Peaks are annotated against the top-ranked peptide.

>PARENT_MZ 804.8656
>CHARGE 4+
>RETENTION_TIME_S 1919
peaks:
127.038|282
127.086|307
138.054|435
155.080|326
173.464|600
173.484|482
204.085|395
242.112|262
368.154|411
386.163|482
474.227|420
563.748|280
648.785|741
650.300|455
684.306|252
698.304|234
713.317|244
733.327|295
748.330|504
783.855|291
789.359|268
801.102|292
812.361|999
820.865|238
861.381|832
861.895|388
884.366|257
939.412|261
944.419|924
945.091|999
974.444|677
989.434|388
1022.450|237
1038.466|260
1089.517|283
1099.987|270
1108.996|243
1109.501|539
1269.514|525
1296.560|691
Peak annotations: a2 = 127.086; b2 = 155.080; b3 = 242.112; b5-H2O = 368.154; b5 = 386.163; y4 = 474.227; y11++ = 563.748; y13++ = 648.785; y14++ = 684.306; y7 = 733.327; y16++ = 748.330; y17++ = 783.855; y18++ = 812.361; y9 = 861.381; y19++ = 861.895; y31+++ = 944.419; y22++ = 974.444; y10 = 989.434; b14 = 1269.514; y13 = 1296.560
Ranking:
1) GPSGSP(+15.99)GP(+15.99)DGNKGEPGAVGAAGAP(+15.99)GHQGAAGMP(+15.99)GER (very weak)
2) GPSGSP(+15.99)GPDGNKGEP(+15.99)GAVGAAGAP(+15.99)GHQGAAGMP(+15.99)GER (very weak)
Too few site-determining ions to place the modification firmly.

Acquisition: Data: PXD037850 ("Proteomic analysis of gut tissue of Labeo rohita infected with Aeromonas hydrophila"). Taxonomy: Labeo rohita. Recorded for this sample: material: intestine tissue; treatment: vehicle (PBS injection); time: 48 hours post infection. Proteins were subjected to digestion with trypsin. Instrument: Orbitrap Fusion, HCD.